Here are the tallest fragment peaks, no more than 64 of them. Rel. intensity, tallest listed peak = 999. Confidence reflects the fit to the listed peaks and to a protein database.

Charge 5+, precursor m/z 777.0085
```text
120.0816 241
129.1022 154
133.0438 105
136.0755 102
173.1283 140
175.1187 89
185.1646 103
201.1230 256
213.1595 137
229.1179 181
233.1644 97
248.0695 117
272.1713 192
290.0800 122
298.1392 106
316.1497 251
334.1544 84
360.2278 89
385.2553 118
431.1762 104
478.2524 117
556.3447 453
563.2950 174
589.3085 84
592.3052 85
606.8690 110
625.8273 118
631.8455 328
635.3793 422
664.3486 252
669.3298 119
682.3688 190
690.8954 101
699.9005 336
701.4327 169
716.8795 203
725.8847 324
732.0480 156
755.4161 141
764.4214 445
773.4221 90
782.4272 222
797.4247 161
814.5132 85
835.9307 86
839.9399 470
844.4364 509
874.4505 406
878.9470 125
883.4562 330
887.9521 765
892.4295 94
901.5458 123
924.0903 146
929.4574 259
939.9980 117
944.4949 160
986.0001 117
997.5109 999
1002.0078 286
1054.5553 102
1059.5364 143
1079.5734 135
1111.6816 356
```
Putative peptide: SREPQAKPQLDLSIDSLDLSC(cam)EEGTPLSITSKLPR - 99%
Modified residues: carbamidomethylation on C21
Formula: C165H278N46O59S
Error: +4.5 ppm
Matched intensity: 80%
Backbone bonds with an ion: 23 of 34
Measured neutral mass: 3880.006 Da
Stretches of unproven order: S1-A6, P8-D11, P26-L27, T30-K32
Fragment assignments: immonium C(cam) 133.0438 | internal LS-CO 173.1283 | y1 175.1187 | internal LS 201.1230 | internal LD 229.1179 | internal SC(cam) 248.0695 | y2 272.1713 | internal C(cam)E 290.0800 | internal DLS-H2O 298.1392 | internal DLS 316.1497 | y3 385.2553 | internal DSLD 431.1762 | y10^2 556.3447 | y15^3 563.2950 | b16^3 589.3085 | y16^3 592.3052 | y11^2 606.8690 | b11^2 625.8273 | y12^2 635.3793 | b6 669.3298 | b12^2 682.3688 | y13-H2O^2 690.8954 | y13^2 699.9005 | y6 701.4327 | b13-H2O^2 716.8795 | b13^2 725.8847 | b20^3 732.0480 | y14-H2O^2 755.4161 | y14^2 764.4214 | b14-H2O^2 773.4221 | b14^2 782.4272 | b7 797.4247 | y7 814.5132 | y15-NH3^2 835.9307 | b15^2 839.9399 | y15^2 844.4364 | b16-H2O^2 874.4505 | y16-H2O^2 878.9470 | b16^2 883.4562 | y16^2 887.9521 | y8 901.5458 | b17^2 939.9980 | y17^2 944.4949 | b18^2 997.5109 | y18^2 1002.0078 | y10 1111.6816

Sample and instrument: The biological material was derived from Homo sapiens. Protease: trypsin. Fragmentation method: HCD.